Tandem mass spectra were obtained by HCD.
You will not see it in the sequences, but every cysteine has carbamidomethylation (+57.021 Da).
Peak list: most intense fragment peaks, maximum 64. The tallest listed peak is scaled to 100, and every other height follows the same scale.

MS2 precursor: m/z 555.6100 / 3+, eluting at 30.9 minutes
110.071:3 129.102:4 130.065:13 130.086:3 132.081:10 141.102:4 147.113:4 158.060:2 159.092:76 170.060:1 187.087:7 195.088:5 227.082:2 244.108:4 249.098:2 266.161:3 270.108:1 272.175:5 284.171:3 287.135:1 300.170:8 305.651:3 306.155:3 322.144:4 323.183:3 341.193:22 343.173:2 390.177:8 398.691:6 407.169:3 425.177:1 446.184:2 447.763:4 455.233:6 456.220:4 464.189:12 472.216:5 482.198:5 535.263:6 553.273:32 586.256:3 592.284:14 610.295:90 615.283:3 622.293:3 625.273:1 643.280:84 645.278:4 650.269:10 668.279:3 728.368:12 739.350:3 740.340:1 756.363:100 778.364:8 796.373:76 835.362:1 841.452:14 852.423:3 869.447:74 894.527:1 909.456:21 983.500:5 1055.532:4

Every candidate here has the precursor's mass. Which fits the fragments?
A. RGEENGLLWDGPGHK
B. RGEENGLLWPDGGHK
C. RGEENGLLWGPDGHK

(C)
b and y ions matched to peaks: 17 for A, 17 for B and 19 for C.

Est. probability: 99%
What each peak is: {"Imm-H": 110.071, "y1-H2O": 129.102, "y1-NH3": 130.086, "y1": 147.113, "Imm-W": 159.092, "GH internal": 195.088, "WG internal": 244.108, "y2-H2O": 266.161, "GPD internal": 270.108, "LW-CO internal": 272.175, "y2": 284.171, "LW internal": 300.170, "y6++": 305.651, "b6++": 322.144, "y3-H2O": 323.183, "y3": 341.193, "b3": 343.173, "y7-NH3++": 390.177, "y7++": 398.691, "PDGH internal": 407.169, "y8++": 455.233, "y4": 456.220, "b4": 472.216, "y5-H2O": 535.263, "y5": 553.273, "b5": 586.256, "y6-H2O": 592.284, "y6": 610.295, "a6": 615.283, "b6-H2O": 625.273, "b6": 643.280, "a7": 728.368, "b7": 756.363, "y7-H2O": 778.364, "y7": 796.373, "a8": 841.452, "b8-NH3": 852.423, "b8": 869.447, "y8": 909.456, "b9": 1055.532}